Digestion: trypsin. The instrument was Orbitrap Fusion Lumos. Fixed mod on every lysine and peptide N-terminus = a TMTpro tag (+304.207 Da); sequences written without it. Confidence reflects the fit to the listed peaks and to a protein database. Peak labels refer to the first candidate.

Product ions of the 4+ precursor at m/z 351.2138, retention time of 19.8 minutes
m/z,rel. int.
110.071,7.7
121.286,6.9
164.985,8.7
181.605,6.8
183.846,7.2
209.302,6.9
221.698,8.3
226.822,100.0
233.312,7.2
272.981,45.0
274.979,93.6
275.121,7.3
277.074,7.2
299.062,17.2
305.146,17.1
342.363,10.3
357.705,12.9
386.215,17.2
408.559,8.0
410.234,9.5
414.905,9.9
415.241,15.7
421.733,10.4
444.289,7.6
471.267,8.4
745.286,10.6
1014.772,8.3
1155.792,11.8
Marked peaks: 386.215 is y3 +PNR, 357.705 is y6(2+) +TAR, 421.733 is y7(2+) +Q, 471.267 is y8(2+) +V
Best match: RVQTARPNR - very likely, 90%
Modifications: only the fixed ones; Elemental formula: C52[13C]7H105N21[15N]2O16; Theoretical neutral mass: 1400.8285 Da; Precursor mass error: -1.7 ppm; Cleavages seen: 4 of 8; Residues whose order the peaks leave open: T4-R6, P7-R9